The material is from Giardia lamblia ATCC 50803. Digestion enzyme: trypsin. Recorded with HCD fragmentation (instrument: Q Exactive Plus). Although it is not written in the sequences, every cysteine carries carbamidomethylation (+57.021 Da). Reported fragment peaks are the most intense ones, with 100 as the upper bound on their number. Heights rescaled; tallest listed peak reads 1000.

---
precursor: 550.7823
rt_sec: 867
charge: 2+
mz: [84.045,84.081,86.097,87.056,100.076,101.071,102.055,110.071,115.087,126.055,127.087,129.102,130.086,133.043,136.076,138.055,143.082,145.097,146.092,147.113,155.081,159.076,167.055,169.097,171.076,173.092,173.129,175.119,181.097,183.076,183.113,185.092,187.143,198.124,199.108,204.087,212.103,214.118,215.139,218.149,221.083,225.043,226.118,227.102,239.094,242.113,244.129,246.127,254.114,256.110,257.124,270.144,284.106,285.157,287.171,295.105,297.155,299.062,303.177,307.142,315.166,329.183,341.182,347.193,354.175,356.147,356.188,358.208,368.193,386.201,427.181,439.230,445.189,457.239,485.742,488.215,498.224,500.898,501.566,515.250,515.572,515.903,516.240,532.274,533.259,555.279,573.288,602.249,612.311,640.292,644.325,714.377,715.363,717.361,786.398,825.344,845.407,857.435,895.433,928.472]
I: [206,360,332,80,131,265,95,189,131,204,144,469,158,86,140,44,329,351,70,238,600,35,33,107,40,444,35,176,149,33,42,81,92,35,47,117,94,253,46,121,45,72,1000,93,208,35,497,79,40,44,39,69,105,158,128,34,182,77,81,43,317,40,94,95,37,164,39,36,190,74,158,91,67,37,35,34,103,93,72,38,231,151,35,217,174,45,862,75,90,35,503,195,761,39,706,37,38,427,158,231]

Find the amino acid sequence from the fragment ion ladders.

The precursor's neutral mass is 1099.550 Da, given m/z 550.7823 and charge 2+.

y fragments, read from the C-terminus, starting with one water and one proton (19.018):
y1 147.113: +128.095 = K
y2 218.149: +71.036 = A
y3 347.193: +129.044 = E
y5 573.288: +226.095 = maybe E + P; order not shown
y6 644.325: +71.037 = A
y7 715.363: +71.038 = A
y8 786.398: +71.035 = A
y9 857.435: +71.037 = A
y10 928.472: +71.037 = A
Going from the last y ion to the whole peptide (MH+): 172.09 = maybe A + T; order not shown

The b-ion series, read from the N-terminus, with a start of 1.007 (one proton):
b2 173.092: +172.085 = maybe A + T; order not shown
b3 244.129: +71.037 = A
b4 315.166: +71.037 = A
b5 386.201: +71.035 = A
b6 457.239: +71.038 = A

Sequence with mass gaps: <gap 172.085>AAAAA<gap 226.095>EAK.

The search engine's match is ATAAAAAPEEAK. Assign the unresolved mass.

AT weighs 172.085, for the gap of 172.085.
PE weighs 226.095, for the gap of 226.095.
The peptide's calculated mass is 1099.551 Da.

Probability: 99%
Peak labels: 84.045 Imm-E-18 | 84.081 Imm-K-17 | 102.055 Imm-E | 115.087 AA-28 internal | 129.102 y1-18 | 130.086 y1-17 | 143.082 AA internal | 145.097 a2 | 147.113 y1 | 155.081 b2-18 | 169.097 AP internal | 173.092 b2 | 199.108 PE-28 internal | 214.118 AAA internal | 218.149 y2 | 226.118 b3-18 | 227.102 PE internal | 244.129 b3 | 285.157 AAAA internal | 287.171 a4 | 297.155 b4-18 | 315.166 b4 | 329.183 y3-18 | 347.193 y3 | 356.147 PEE internal | 358.208 a5 | 368.193 b5-18 | 386.201 b5 | 427.181 APEE internal | 439.230 b6-18 | 457.239 b6 | 555.279 y5-18 | 573.288 y5 | 644.325 y6 | 715.363 y7 | 786.398 y8 | 857.435 y9 | 928.472 y10